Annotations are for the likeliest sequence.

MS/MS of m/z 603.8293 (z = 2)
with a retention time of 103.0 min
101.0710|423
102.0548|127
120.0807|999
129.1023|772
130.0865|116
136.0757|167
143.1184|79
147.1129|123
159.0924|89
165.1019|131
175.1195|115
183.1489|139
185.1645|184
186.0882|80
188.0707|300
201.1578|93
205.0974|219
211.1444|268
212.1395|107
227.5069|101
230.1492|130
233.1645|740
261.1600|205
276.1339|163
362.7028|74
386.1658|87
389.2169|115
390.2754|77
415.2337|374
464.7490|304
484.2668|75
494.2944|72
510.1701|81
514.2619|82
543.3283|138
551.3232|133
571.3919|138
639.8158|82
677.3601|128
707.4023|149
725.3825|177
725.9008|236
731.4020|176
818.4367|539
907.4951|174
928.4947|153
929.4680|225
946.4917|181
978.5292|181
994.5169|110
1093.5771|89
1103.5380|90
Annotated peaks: 205.0974: y1, 415.2337: y3, 543.3283: y4, 731.4020: y6, 818.4367: y7, 946.4917: y8, 1093.5771: y9, 261.1600: b2, 389.2169: b3, 928.4947: y8-H2O, 929.4680: y8-NH3, 464.7490: y8-H2O^2, 233.1645: a2, 183.1489: int PL-CO, 211.1444: int PL, 212.1395: int TK-H2O, 230.1492: int TK, 276.1339: int FQ, 101.0710: imm Q, 120.0807: imm F, 159.0924: imm W
ID: IFQSSTKPLW
Match confidence: 0.99
Close rivals: nothing close
PTMs: none | Calculated monoisotopic mass: 1205.6445 Da | Mass error: -0.3 ppm | Backbone bonds with an ion: 7 of 9 | Source protein: Cytochrome c oxidase subunit 7, mitochondrial (COX7, P10174) | Protein positions: 11-20 | Order not fixed by the main ion series: S5-T6, P8-L9

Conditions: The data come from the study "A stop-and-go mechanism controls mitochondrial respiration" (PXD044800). Sample from Saccharomyces cerevisiae. Sample conditions: material: mitochondria. The peptides result from digestion with trypsin. Data were collected on Orbitrap Exploris 480.